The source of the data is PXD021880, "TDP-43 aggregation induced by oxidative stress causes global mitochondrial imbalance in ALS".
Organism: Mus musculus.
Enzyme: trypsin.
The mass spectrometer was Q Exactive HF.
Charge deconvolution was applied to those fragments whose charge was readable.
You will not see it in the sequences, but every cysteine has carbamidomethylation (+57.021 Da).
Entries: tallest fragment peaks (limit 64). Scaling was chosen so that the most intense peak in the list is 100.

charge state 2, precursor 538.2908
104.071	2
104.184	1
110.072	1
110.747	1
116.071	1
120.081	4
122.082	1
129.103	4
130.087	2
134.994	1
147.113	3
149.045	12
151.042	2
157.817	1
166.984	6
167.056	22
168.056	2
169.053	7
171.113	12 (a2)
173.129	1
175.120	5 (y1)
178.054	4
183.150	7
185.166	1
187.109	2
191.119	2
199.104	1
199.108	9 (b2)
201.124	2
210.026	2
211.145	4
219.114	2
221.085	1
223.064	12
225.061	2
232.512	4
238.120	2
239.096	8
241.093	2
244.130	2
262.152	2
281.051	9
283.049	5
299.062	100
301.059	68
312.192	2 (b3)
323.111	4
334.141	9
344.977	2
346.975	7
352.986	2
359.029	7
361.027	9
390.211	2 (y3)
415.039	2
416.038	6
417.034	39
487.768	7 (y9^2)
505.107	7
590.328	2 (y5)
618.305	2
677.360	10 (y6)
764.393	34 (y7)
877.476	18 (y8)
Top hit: TPLSSSLSQR, 99%
Modified residues: none; Elemental formula: C44H78N14O17; Precursor mass error: +0.1 ppm; Explained intensity: 20%; Order not shown by the fragments: S6-L7, S8-Q9